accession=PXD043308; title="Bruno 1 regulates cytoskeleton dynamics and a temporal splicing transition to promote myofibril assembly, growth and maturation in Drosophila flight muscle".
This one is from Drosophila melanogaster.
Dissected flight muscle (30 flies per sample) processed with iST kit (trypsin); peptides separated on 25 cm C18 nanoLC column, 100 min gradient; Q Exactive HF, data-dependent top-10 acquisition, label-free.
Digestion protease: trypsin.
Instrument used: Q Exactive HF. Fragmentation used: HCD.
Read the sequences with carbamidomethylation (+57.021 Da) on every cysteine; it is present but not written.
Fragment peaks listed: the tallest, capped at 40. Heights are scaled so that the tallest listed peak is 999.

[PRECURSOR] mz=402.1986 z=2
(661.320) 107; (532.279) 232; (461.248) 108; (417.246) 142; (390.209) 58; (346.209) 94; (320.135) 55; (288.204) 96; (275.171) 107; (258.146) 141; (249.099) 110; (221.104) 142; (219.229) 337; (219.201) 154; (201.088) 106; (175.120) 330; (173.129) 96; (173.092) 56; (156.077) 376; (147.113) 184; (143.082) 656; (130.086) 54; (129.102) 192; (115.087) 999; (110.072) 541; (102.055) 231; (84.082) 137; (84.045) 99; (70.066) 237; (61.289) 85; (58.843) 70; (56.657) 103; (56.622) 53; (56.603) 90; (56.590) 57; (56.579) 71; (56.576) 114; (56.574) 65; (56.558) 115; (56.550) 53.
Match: AAEDAAQK
Conf.: 0.99
Elemental formula: C32H54N10O14; Calculated mass: 802.3821 Da; Mass error: +0.7 ppm; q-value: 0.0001; Neutral mass: 802.383 Da; Residues whose order the peaks leave open: none
Explained peaks:
a2+: 115.087
b2+: 143.082
y5+: 532.279
imm E: 102.055
y1-H2O+: 129.102
y1+: 147.113
y4+: 417.246
y2-NH3+: 258.146
imm K-NH3: 84.082
y6+: 661.320
y2+: 275.171
imm E-H2O: 84.045
y3+: 346.209
y1-NH3+: 130.086